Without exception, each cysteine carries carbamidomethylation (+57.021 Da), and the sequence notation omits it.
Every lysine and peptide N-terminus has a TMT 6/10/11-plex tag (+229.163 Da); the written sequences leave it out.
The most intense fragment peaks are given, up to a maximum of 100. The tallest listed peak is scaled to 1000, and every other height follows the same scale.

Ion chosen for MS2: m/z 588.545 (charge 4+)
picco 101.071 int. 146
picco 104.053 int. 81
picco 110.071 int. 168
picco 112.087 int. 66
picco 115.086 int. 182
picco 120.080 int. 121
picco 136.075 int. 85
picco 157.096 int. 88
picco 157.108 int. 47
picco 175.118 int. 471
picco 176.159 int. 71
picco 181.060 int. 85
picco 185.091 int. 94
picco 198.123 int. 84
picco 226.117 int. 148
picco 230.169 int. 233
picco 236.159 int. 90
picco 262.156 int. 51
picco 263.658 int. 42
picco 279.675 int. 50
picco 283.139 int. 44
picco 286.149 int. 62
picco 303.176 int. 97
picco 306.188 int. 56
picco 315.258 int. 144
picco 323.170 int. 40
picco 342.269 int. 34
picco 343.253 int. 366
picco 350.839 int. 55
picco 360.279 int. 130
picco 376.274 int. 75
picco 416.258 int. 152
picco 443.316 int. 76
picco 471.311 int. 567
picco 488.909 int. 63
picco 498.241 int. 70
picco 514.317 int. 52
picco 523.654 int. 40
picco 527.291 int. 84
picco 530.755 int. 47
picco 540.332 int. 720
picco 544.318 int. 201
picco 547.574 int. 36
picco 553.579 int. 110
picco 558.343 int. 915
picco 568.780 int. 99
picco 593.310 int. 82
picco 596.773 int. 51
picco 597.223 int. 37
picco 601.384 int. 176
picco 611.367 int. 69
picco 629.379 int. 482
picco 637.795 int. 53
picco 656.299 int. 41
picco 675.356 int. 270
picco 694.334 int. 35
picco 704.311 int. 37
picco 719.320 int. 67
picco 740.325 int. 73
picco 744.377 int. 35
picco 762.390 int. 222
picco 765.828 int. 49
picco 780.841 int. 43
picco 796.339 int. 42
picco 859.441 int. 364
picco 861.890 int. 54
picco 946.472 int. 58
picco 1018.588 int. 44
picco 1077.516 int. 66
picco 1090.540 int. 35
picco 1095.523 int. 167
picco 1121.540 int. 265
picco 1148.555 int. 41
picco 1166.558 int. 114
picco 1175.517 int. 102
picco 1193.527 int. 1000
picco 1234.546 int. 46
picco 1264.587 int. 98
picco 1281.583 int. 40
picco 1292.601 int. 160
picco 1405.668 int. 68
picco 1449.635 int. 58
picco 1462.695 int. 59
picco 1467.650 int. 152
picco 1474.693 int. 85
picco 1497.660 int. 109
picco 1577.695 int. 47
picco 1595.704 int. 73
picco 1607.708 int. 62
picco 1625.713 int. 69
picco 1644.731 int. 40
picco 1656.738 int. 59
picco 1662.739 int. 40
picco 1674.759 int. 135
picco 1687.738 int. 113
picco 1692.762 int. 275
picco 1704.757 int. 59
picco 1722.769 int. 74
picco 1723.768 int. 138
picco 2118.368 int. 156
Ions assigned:
  101.071 imm(Q)
  104.053 imm(M)
  112.087 imm(R-NH3)
  157.096 SP-CO internal
  157.108 y1-H2O
  175.118 y1
  185.091 SP internal
  198.123 PQ-CO internal
  226.117 PQ internal
  230.169 intact tag
  283.139 PQG internal
  286.149 y2-NH3
  303.176 y2
  315.258 a1
  343.253 b1
  416.258 y3
  443.316 a2
  471.311 b2
  527.291 y4-NH3
  540.332 b3-H2O
  544.318 y4
  558.343 b3
  601.384 a4
  611.367 b4-H2O
  629.379 b4
  656.299 y11++
  675.356 y5
  740.325 y13-H2O++
  744.377 y6-H2O
  762.390 y6
  859.441 y7
  861.890 y15++
  946.472 y8
  1175.517 b9-H2O
  1193.527 b9
  1292.601 b10
  1405.668 b11
  1474.693 b12-H2O
  1497.660 y13
  1607.708 y14-H2O
  1625.713 y14
  1704.757 y15-H2O
  1722.769 y15
  1723.768 y15 M+1
Rank 1: IQSAPQGEDVLSPSMQLQR with a potassium ion in place of a proton (+37.956 Da); the site is not settled
Confidence: probable
Protein's organism: Nematostella vectensis
Neutral mass: 2350.151 Da

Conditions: The biological source of the sample is Nematostella vectensis. Conditions of this sample: material: decellularized mesoglea (extracellular matrix). Cleavage enzyme: trypsin. Instrument for these spectra: Q Exactive.